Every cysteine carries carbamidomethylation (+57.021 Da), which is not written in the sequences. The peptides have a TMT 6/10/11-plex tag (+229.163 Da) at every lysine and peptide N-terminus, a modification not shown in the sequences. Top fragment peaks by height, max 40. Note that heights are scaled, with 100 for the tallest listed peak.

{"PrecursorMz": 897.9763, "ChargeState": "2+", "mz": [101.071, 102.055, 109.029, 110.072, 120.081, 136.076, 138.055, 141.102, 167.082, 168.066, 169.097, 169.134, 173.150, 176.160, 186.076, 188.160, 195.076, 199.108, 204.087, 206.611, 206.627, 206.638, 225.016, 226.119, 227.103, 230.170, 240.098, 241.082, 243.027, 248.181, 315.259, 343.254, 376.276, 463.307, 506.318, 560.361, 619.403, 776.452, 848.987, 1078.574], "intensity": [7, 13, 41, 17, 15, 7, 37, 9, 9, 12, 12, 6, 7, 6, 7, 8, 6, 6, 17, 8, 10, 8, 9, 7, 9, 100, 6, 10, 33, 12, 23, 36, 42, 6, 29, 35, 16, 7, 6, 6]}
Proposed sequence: IYISNTFS(+79.97)PSK
Estimated probability: 80%
Lower-ranked matches: IYIS(+79.97)NTFSPSK [10%]
Protein match: SWI/SNF-related matrix-associated actin-dependent regulator of chromatin subfamily D member 2 (SMARCD2, Q92925); Position in protein: 196-206; Organism: Homo sapiens
Fragment annotation for the leading candidate:
120.08  imm. F
136.08  imm. Y
230.17  whole tag
315.26  a1
343.25  b1
376.28  y1
463.31  y2
506.32  b2
560.36  y3
619.40  b3
776.45  y5-H3PO4
848.99  parent-H3PO4(2+)
1078.57  y8-H3PO4

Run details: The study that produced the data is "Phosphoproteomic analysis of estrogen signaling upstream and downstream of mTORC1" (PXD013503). Sample organism: Homo sapiens. Sample conditions: strain: MCF-7; material: cells; mixed conditions: estrogen; estrogen plus rapamycin. The spectra were recorded on Q Exactive.